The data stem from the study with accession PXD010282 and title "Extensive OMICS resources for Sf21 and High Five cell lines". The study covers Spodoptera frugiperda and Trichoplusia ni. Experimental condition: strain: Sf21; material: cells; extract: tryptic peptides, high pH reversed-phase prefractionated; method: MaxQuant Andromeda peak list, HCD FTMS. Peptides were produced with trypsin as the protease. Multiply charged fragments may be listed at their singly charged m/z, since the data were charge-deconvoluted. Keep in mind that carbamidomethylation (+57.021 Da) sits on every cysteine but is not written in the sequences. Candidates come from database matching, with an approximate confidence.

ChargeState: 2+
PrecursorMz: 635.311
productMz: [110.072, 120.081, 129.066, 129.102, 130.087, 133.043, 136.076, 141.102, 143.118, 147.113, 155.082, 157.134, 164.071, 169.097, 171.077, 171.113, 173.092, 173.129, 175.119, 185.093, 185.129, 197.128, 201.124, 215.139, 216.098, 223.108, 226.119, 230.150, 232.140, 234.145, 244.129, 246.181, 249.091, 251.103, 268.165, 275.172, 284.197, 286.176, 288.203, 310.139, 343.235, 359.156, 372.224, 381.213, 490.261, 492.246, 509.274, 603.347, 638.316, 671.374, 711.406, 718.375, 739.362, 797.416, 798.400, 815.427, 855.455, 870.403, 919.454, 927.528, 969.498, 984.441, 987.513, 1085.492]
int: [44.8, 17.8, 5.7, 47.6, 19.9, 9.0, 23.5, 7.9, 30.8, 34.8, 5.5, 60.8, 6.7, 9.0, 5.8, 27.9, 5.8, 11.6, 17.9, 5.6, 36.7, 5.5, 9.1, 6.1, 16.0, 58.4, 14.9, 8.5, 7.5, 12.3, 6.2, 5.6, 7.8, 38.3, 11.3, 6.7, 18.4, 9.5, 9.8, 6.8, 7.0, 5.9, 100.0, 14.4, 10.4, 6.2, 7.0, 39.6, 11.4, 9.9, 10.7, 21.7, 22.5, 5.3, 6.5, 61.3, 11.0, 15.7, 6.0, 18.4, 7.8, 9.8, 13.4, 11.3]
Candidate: ALTNMTEQFSK
Assignment confidence: 99%
Mods: none
Molecular formula: C54H88N14O19S
Calculated monoisotopic mass: 1268.6071 Da
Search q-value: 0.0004
Measured neutral mass: 1268.607 Da
Assigned peaks:
120.081,immonium F
129.102,y(1)-H2O
130.087,y(1)-NH3
147.113,y(1)
157.134,a(2)
185.129,b(2)
234.145,y(2)
268.165,b(3)-H2O
286.176,b(3)
359.156,internal-TEQ
381.213,y(3)
492.246,y(4)-NH3
509.274,y(4)
638.316,y(5)
739.362,y(6)
870.403,y(7)
984.441,y(8)
1085.492,y(9)